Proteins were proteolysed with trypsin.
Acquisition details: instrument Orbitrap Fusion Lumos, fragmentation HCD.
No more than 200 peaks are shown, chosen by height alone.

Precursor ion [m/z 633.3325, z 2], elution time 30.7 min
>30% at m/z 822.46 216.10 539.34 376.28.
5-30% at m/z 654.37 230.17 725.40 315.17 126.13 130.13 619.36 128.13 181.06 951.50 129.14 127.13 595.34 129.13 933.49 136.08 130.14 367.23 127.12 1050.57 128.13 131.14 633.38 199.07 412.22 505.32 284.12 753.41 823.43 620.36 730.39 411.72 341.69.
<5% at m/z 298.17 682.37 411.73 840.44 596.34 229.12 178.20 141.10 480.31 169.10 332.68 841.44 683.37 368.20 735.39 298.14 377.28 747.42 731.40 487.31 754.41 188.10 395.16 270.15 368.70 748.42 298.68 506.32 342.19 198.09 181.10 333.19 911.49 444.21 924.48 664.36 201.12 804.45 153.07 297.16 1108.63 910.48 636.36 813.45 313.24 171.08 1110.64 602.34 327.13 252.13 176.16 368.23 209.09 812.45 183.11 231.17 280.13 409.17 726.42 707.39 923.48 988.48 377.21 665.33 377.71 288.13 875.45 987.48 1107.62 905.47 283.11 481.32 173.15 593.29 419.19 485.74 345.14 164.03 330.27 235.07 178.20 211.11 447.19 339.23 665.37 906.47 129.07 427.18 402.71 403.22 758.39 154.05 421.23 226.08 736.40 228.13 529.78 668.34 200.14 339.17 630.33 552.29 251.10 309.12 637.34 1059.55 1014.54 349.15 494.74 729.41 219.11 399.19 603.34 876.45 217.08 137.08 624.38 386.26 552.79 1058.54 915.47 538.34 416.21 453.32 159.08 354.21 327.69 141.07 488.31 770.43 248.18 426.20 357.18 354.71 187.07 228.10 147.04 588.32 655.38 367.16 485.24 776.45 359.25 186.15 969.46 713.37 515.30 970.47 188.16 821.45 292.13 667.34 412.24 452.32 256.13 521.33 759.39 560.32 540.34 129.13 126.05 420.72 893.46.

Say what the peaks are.
376.28 -> y1 +K[+229.1629]; 539.34 -> y2 +Y; 654.37 -> y3 +D; 725.40 -> y4 +A; 822.46 -> y5 +P; 411.73 -> y5²⁺; 951.50 -> y6 +E; 1050.57 -> y7 +V; 216.10 -> b2 +SQ; 315.17 -> b3 +V; 444.21 -> b4 +E; 359.25 -> y1-NH3; 521.33 -> y2-H2O; 636.36 -> y3-H2O; 637.34 -> y3-NH3; 707.39 -> y4-H2O; 804.45 -> y5-H2O; 933.49 -> y6-H2O; 198.09 -> b2-H2O; 199.07 -> b2-NH3; 297.16 -> b3-H2O; 298.14 -> b3-NH3; 426.20 -> b4-H2O; 427.18 -> b4-NH3; 188.10 -> a2; 416.21 -> a4; 141.10 -> int(PA-CO); 159.08 -> int(AD-CO); 169.10 -> int(PA); 187.07 -> int(AD); 200.14 -> int(QV-CO); 201.12 -> int(VE-CO); 211.11 -> int(VE-H2O); 228.13 -> int(QV); 229.12 -> int(VE); 284.12 -> int(PAD); 339.17 -> int(QVE-H2O); 357.18 -> int(QVE); 447.19 -> int(PADY); 136.08 -> immonium Y; 230.17 -> whole tag; 126.13 -> tag reporter; 127.12 -> tag reporter; 127.13 -> tag reporter; 128.13 -> tag reporter; 128.13 -> tag reporter; 129.13 -> tag reporter; 129.13 -> tag reporter; 129.14 -> tag reporter; 130.13 -> tag reporter; 130.14 -> tag reporter; 131.14 -> tag reporter; 137.08 -> immonium Y M+1; 231.17 -> whole tag M+1; 377.28 -> y1 M+1; 540.34 -> y2 M+1

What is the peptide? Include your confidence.
SQVEPADYK[+229.1629] - near certain, 99%